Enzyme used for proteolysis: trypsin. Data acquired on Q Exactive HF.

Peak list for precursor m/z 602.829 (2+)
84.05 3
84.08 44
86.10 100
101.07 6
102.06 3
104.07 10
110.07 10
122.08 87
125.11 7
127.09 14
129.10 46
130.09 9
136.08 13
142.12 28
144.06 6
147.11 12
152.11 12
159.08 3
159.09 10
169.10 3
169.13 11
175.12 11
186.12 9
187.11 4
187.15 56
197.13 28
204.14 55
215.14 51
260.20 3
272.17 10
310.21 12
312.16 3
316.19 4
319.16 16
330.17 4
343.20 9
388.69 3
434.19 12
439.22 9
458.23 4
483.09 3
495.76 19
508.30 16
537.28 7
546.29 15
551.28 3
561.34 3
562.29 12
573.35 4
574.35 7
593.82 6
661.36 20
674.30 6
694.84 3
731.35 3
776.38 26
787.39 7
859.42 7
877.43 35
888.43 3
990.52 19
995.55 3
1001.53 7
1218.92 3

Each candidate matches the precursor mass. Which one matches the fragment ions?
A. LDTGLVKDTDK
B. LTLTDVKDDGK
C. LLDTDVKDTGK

The answer is B.

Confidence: near certain
Interpreted peaks: Imm-K-NH3 = 84.08; Imm-L/I = 86.10; y1-H2O = 129.10; y1-NH3 = 130.09; y1 = 147.11; y2-H2O = 186.12; y2-NH3 = 187.11; a2 = 187.15; b2-H2O = 197.13; y2 = 204.14; b2 = 215.14; b3-H2O = 310.21; LTD-H2O internal = 312.16; TLT internal = 316.19; y3 = 319.16; LTD internal = 330.17; y7²⁺ = 388.69; y4 = 434.19; y8²⁺ = 439.22; DVKD internal = 458.23; y9²⁺ = 495.76; y10-H2O²⁺ = 537.28; y10²⁺ = 546.29; y5 = 562.29; precursor-H2O²⁺ = 593.82; y6 = 661.36; y7 = 776.38; y8-H2O = 859.42; y8 = 877.43; y9 = 990.52; b9 = 1001.53